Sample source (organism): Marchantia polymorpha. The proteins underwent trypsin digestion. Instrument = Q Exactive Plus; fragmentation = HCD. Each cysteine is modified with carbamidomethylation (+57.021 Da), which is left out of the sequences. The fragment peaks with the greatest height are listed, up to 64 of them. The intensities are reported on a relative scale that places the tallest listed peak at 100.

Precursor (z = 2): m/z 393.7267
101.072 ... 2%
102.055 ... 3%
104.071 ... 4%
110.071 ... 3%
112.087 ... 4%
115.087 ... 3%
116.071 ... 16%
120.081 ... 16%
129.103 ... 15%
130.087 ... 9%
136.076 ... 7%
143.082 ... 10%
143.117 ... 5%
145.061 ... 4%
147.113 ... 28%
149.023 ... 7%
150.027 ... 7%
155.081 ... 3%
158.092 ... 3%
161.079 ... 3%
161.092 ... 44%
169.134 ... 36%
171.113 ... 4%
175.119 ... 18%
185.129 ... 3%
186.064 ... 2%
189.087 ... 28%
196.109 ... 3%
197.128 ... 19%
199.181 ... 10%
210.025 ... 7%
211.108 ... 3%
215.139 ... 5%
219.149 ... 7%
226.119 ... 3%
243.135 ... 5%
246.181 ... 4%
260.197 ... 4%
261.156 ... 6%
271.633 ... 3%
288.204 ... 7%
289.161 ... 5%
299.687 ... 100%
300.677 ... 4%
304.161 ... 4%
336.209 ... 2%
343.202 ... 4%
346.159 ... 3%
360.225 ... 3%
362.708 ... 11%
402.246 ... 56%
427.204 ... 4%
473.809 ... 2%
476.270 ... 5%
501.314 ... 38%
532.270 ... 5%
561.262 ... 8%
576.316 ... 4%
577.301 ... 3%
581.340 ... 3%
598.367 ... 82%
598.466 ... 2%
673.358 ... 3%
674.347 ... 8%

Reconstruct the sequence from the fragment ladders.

A neutral mass of 785.439 Da follows from the precursor at m/z 393.7267 with charge 2+.

Series: y; read from: C-terminus; start: water plus a proton (19.018):
y1 175.119: +156.101 = R
y2 289.161: +114.042 = N
y3 402.246: +113.085 = L/I
y4 501.314: +99.068 = V
y5 598.367: +97.053 = P
Going from the last y ion to the whole peptide (MH+): 188.08 = perhaps G + M, or S + T (order unknown)

Combined: <188.08>PVLNR. These steps give only the mass of each gap. I and L are not distinguished.

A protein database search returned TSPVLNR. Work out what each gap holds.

188.08: TS, 188.080 by calculation
Peptide mass: 785.440 Da (calculated).

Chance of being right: 99%
Ion assignments: imm. R-17 = 112.087, y1-17 = 158.092, a2 = 161.092, internal PV-28 = 169.134, y1 = 175.119, b2 = 189.087, internal PV = 197.128, y2 = 289.161, y5^2 = 299.687, y6^2 = 343.202, y3 = 402.246, y4 = 501.314, y5-17 = 581.340, y5 = 598.367